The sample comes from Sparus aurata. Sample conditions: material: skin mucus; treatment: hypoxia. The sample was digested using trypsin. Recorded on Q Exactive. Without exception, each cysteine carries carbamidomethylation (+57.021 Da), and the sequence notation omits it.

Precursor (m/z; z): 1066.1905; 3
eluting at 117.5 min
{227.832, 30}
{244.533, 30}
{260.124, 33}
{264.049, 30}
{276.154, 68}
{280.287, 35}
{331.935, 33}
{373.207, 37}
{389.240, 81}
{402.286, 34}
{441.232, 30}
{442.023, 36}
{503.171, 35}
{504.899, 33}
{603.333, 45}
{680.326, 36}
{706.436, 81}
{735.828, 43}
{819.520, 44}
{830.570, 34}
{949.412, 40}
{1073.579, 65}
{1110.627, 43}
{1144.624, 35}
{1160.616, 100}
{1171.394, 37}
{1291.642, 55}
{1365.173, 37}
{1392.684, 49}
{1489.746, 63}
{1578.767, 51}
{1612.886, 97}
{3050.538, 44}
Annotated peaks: 276.154 y2 +EK, 389.240 y3 +I, 603.333 y5 +DV, 1073.579 y9, 1160.616 y10 +S, 1291.642 y11 +M, 1392.684 y12 +T, 1578.767 y14 +GE, 949.412 b8, 1489.746 b13, 1365.173 y24-18^2, 680.326 b12-17^2
Candidate peptides:
1. YNATTHFNQLSVIEGETMSTQQIDVIEK (confidence 90%)
Modifications: none | Chemical formula: C138H218N36O49S | Theoretical neutral mass: 3195.5394 Da | Mass error: +3.2 ppm | Matched intensity: 45% | Cleavages seen: 10 of 27 | Protein: B30.2/SPRY domain-containing protein (LOC115570627, A0A671Y2X0) | Protein's organism: Sparus aurata | Stretches of unproven order: Y1-N8, Q9-I13, G15-E16, T20-I23, D24-V25, E27-K28